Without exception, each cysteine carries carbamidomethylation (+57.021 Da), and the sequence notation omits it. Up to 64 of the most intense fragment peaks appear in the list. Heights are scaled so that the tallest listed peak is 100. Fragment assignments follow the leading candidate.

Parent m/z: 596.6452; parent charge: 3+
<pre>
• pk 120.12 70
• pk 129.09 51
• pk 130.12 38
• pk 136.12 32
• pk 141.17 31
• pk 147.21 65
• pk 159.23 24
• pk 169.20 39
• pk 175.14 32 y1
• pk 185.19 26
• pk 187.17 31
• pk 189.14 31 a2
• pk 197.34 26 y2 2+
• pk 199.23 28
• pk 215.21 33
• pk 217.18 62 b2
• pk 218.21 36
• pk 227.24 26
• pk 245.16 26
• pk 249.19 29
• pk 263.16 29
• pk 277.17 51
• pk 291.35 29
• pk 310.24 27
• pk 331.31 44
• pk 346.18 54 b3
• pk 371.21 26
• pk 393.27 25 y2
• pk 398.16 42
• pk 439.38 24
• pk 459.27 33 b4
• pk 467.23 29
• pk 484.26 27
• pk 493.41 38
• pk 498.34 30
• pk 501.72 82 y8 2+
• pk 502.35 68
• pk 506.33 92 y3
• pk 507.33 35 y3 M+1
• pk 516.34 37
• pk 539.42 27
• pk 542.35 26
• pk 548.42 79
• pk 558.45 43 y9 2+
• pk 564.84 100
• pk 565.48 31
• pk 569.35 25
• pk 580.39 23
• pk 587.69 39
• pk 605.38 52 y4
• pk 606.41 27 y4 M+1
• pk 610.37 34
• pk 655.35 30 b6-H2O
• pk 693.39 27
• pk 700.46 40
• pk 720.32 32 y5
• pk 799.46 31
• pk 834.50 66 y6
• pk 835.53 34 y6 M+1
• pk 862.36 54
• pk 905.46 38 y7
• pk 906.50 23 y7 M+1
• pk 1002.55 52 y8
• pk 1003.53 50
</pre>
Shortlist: {"SEELLTLPANDVLW[Dioxidation]R": "90%"}
Mods: dioxidation on W14; Elemental formula: C79H126N20O27; Theoretical neutral mass: 1786.9101 Da; Share of listed intensity explained: 34%; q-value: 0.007; Observed mass: 1786.914 Da

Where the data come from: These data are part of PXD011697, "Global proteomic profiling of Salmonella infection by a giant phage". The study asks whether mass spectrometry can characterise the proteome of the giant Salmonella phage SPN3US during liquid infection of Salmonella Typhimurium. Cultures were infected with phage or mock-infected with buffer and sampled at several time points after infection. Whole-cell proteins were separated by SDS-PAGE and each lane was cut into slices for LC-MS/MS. The sample: organism: Salmonella enterica serovar Typhimurium; material: cells; medium: M9CA medium with glucose. Protein cleavage by trypsin. Tandem mass spectra were obtained on Orbitrap Fusion Lumos. Low-resolution MS/MS; allow 0.5 m/z on fragment masses.